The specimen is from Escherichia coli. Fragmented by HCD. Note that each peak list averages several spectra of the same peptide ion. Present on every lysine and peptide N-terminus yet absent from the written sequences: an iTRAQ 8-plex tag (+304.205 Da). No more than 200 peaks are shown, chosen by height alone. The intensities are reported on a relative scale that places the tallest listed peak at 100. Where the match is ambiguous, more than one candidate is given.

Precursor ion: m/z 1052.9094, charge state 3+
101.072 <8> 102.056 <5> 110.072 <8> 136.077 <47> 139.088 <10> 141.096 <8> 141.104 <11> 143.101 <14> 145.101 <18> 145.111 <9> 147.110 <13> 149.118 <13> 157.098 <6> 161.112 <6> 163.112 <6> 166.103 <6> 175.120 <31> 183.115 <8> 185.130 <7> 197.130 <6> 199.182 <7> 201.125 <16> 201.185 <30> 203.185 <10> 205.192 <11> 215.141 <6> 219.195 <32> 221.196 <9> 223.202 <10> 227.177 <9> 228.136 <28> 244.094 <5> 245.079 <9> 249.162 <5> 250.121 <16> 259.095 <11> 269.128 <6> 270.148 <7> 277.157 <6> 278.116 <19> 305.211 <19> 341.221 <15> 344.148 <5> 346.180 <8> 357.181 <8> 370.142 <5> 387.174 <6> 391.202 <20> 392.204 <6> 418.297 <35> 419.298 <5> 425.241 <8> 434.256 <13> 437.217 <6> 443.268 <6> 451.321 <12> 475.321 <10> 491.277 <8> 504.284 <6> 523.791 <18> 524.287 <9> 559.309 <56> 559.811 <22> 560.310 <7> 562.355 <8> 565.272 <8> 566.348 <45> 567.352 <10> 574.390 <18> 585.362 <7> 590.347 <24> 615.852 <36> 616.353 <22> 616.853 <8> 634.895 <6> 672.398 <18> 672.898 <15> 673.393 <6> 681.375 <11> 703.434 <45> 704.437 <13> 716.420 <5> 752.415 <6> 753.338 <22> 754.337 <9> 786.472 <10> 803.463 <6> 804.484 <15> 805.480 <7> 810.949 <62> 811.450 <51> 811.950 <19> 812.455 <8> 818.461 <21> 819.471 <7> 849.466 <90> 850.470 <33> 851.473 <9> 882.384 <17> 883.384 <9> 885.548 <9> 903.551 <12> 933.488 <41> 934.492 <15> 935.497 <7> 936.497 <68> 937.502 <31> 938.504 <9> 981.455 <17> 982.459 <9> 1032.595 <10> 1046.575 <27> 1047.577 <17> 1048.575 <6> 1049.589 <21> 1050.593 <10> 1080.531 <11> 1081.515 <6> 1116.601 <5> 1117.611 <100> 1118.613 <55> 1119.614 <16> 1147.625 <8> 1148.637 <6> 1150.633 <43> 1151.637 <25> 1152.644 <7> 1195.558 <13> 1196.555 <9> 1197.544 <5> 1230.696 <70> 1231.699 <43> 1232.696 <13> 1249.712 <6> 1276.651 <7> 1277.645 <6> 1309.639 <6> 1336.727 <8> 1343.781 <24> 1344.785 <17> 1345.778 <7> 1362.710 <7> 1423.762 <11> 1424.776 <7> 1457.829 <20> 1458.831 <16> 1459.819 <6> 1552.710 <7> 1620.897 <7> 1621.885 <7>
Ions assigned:
y2 +KD: 566.348
y3 +D: 681.375
y4 +A: 752.415
y5 +P: 849.466
y5^2: 425.241
y6 +S: 936.497
y7 +L: 1049.589
y8 +T: 1150.633
y9 +V: 1249.712
y10 +S: 1336.727
y11 +S: 1423.762
b1 +L: 418.297
b2 +G: 475.321
b3 +V: 574.390
b4 +E: 703.434
b5 +N[Deamidated]: 818.461
b6 +D: 933.488
b7 +I: 1046.575
b8 +A: 1117.611
b9 +L: 1230.696
b10 +L: 1343.781
b11 +N: 1457.829
b12 +Y: 1620.897
int. GV: 157.098
int. LS-H2O: 183.115
int. IA: 185.130
int. TL-H2O: 197.130
int. LL-CO: 199.182
int. LS: 201.125
int. TL: 215.141
int. LL: 227.177
int. LN: 228.136
int. EN[Deamidated]: 245.079
int. YL-CO: 249.162
int. NY-CO: 250.121
int. YL: 277.157
int. NY: 278.116
int. LLN: 341.221
int. VEN[Deamidated]: 344.148
int. LNY: 391.202
int. LLNY: 504.284
int. PADK: 716.420
Imm-E: 102.056
Imm-Y: 136.077
cleaved tag: 305.211
int. LNY+i: 392.204
b1+i: 419.298
y2+i: 567.352
b4+i: 704.437
b5+i: 819.471
y5+i: 850.470
y5+2i: 851.473
b6+i: 934.492
b6+2i: 935.497
y6+i: 937.502
y6+2i: 938.504
b7+i: 1047.577
b7+2i: 1048.575
y7+i: 1050.593
b8+i: 1118.613
b8+2i: 1119.614
y8+i: 1151.637
y8+2i: 1152.644
b9+i: 1231.699
b9+2i: 1232.696
b10+i: 1344.785
b10+2i: 1345.778
y11+i: 1424.776
b11+i: 1458.831
b11+2i: 1459.819
b12+i: 1621.885
Top candidate: LGVEN[Deamidated]DIALLNYLSSVTLSPADKD
How sure: very high
Modifications: deamidation on N5
Monoisotopic mass: 3155.7063 Da
Intensity explained: 58%
Protein's organism: Escherichia coli